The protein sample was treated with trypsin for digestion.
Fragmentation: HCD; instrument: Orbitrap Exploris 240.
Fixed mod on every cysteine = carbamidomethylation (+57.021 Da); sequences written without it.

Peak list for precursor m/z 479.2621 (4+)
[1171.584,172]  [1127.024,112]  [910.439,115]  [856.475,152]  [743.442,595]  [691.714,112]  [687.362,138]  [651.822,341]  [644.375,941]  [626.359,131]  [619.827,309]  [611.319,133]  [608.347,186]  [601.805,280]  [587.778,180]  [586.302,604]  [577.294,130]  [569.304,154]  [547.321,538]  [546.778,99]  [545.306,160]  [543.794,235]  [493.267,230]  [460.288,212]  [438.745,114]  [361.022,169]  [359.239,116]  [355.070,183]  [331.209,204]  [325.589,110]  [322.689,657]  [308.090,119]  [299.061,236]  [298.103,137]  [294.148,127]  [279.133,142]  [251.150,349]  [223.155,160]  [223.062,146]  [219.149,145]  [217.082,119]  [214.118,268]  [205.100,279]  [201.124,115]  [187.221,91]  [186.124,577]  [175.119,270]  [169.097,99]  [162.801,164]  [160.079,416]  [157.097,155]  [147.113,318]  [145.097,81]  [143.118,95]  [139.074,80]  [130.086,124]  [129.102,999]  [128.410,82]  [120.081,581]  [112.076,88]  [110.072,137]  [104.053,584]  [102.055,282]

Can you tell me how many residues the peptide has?
Its length is 17 residues.

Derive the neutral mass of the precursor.
The m/z less the proton mass (1.00728), all multiplied by 4, is 1913.019 Da.

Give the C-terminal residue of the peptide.
R, arginine.

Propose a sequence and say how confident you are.
KIRLESEEEGVPSTAIR (99%)

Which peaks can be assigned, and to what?
y_6 644.38
y_6++ 322.69
b_10++ 586.30
y_7 743.44
y_5 547.32
imm E 102.06
y_1 175.12
b_8++ 493.27
y_4 460.29
b_10 1171.58
y_6-H2O 626.36
b_10-H2O++ 577.29
y_3 359.24

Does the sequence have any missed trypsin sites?
Total missed: 2 (after K1 and R3).

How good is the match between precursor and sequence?
Error in ppm: -1.3 (calculated m/z 479.2627).

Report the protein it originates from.
Cyclin-dependent kinase 1 (CDK1, P06493), residues 34 to 50.

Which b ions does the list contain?
b8 and b10.